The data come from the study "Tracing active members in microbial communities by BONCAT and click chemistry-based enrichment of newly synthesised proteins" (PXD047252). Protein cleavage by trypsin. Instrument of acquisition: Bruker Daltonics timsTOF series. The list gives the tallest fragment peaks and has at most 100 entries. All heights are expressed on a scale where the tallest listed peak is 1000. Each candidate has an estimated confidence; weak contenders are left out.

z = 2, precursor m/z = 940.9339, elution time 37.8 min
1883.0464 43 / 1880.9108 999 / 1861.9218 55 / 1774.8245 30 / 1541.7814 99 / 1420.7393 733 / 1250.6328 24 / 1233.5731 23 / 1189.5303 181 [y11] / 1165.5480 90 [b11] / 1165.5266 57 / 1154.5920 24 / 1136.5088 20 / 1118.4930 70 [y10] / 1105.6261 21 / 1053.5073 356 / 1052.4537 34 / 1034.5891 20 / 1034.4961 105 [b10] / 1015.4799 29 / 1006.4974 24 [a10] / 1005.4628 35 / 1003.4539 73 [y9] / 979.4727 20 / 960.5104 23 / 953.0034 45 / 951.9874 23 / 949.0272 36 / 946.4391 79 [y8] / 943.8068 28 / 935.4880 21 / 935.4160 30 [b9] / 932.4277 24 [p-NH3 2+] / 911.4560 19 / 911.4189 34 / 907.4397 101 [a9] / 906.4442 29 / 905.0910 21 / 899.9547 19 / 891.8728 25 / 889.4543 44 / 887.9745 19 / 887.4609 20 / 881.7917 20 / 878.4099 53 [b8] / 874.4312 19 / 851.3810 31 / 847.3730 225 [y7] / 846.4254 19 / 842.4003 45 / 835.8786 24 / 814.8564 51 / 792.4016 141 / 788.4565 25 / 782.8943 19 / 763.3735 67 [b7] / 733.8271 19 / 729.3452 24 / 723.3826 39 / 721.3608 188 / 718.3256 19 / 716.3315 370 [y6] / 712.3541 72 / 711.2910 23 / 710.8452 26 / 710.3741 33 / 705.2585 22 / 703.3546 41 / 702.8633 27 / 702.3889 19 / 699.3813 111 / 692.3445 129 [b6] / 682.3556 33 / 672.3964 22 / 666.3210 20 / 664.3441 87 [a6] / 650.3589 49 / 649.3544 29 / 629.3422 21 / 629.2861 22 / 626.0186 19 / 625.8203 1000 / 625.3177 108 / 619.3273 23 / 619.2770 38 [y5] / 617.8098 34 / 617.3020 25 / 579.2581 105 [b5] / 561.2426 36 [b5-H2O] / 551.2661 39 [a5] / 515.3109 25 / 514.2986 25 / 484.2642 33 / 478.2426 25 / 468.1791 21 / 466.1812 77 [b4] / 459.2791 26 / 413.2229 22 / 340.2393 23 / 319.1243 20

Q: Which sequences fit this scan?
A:
  SC[+57.0215]AFLIADGVMPSNENR (confident)

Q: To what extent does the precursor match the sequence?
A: Calculated m/z 940.9351 implies an error of -1.3 ppm.